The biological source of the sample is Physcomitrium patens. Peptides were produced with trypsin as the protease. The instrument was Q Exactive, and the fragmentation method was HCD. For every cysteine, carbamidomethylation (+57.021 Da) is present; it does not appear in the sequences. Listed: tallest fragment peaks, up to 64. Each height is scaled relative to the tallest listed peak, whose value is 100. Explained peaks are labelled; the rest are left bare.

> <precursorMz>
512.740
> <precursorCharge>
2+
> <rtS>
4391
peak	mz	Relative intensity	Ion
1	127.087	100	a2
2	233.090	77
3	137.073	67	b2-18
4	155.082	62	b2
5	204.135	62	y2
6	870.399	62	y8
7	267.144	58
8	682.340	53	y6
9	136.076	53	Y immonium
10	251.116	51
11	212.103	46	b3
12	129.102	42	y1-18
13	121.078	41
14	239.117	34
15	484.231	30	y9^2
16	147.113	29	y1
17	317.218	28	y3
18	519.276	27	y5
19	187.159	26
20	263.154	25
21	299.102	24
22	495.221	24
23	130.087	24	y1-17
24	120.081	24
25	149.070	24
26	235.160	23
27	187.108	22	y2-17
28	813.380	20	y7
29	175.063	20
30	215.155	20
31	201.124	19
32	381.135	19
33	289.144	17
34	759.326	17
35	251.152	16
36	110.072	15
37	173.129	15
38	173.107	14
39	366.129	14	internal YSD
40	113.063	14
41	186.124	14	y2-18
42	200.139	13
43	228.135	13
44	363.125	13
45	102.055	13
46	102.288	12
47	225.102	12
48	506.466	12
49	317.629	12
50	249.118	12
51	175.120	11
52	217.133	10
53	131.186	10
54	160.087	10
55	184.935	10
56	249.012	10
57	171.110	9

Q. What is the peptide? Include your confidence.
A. GPGMYSDIGK - 0.99

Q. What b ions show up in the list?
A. b2 and b3.

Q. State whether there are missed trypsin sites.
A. No, none.

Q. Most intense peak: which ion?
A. Peak m/z 127.087 -> a2: the first 2 residues (GP), charge 1+, minus CO.

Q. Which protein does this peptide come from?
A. Uncharacterized protein (LOC112286994, A9TTQ2), residues 4 to 13.